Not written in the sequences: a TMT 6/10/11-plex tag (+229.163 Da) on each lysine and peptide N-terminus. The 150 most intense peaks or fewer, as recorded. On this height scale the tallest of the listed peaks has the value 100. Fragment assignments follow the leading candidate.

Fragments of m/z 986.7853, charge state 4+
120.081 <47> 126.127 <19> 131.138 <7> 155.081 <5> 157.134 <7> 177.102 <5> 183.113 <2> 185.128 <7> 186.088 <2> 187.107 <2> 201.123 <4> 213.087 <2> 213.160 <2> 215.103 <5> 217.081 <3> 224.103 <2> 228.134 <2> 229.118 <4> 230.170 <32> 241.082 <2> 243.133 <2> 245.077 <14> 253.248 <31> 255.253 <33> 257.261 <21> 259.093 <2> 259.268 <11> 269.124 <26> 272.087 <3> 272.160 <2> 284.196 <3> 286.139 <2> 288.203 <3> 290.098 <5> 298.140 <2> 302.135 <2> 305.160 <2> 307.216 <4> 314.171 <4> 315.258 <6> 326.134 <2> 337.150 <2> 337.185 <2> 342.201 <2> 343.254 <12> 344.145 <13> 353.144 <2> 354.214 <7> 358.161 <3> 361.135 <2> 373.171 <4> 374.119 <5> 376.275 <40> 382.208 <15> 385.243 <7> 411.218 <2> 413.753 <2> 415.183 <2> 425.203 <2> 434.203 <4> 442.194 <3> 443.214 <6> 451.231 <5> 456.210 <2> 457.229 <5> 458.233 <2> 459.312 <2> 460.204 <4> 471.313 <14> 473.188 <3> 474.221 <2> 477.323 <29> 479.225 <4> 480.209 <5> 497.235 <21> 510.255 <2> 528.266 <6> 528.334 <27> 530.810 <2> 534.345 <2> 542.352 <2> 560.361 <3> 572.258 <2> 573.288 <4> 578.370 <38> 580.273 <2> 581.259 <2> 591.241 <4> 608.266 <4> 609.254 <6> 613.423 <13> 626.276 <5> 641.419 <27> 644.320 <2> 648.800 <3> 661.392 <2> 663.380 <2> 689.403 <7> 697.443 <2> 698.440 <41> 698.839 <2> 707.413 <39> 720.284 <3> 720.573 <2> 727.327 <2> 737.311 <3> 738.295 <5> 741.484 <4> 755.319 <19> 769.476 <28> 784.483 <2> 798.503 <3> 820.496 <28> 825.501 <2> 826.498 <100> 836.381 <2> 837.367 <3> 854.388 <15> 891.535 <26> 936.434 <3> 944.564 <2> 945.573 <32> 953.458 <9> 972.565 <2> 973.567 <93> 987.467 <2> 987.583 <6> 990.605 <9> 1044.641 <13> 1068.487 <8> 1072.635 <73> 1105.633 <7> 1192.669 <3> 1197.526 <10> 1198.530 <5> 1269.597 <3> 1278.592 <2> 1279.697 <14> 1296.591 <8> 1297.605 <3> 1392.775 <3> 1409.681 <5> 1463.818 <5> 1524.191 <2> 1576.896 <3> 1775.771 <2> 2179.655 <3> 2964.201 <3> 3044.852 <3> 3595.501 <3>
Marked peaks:
m/z 120.08: immonium F
m/z 126.13: reporter
m/z 131.14: reporter
m/z 155.08: int. PG
m/z 157.13: int. IA-CO
m/z 183.11: int. IS-H2O
m/z 185.13: int. IA
m/z 186.09: int. QG
m/z 187.11: int. VD-CO
m/z 201.12: int. IS
m/z 213.16: int. VI
m/z 215.10: int. VD
m/z 217.08: int. DE-CO
m/z 228.13: int. NL
m/z 229.12: int. LD
m/z 230.17: intact tag
m/z 241.08: int. EE-H2O
m/z 243.13: int. IE
m/z 245.08: int. DE
m/z 259.09: int. EE
m/z 269.12: int. PGN
m/z 272.09: int. SSD-H2O
m/z 272.16: int. AIS
m/z 284.20: int. VIA
m/z 286.14: int. DVA
m/z 290.10: int. SSD
m/z 302.14: int. SDV
m/z 314.17: int. VVD
m/z 315.26: a1
m/z 326.13: int. VDE-H2O
m/z 342.20: int. EVI
m/z 343.25: b1
m/z 344.15: int. VDE
m/z 354.21: y4++
m/z 358.16: int. LDE
m/z 373.17: int. SDVA
m/z 374.12: int. DEE
m/z 376.28: y1
m/z 382.21: int. PGNL
m/z 385.24: int. IAIS
m/z 443.21: int. EVVD
m/z 457.23: int. EEVV
m/z 458.23: int. EEVV isotope
m/z 459.31: y2-H2O
m/z 471.31: b2
m/z 473.19: int. DEEV
m/z 477.32: y2
m/z 497.24: int. PGNLD
m/z 528.33: b3
m/z 560.36: y3-H2O
m/z 578.37: y3
m/z 613.42: a4
m/z 626.28: int. PGNLDE
m/z 641.42: b4
m/z 689.40: y4-H2O
m/z 698.44: b5
m/z 707.41: y4
m/z 741.48: a6
m/z 769.48: b6
m/z 798.50: a7
m/z 820.50: y5
m/z 826.50: b7
m/z 891.54: y6
m/z 945.57: a8
m/z 973.57: b8
m/z 990.61: y7
m/z 1044.64: a9
m/z 1072.64: b9
m/z 1105.63: y8
m/z 1192.67: y9
m/z 1279.70: y10
m/z 1392.78: y11
m/z 1463.82: y12
m/z 1576.90: y13
ID: IQGIGAGFVPGNLDEEVVDEVIAISSDVAIETTK
Confidence: secure
Also possible: n/a
Modified residues: only the fixed ones | Calculated mass: 3943.1083 Da | Mass error: +1.0 ppm | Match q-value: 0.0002

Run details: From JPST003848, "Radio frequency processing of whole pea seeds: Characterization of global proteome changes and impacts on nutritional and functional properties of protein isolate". Source organism: Lathyrus oleraceus subsp. oleraceus. Sample details: material: seed protein isolate. enzyme=trypsin. Recorded on Q Exactive.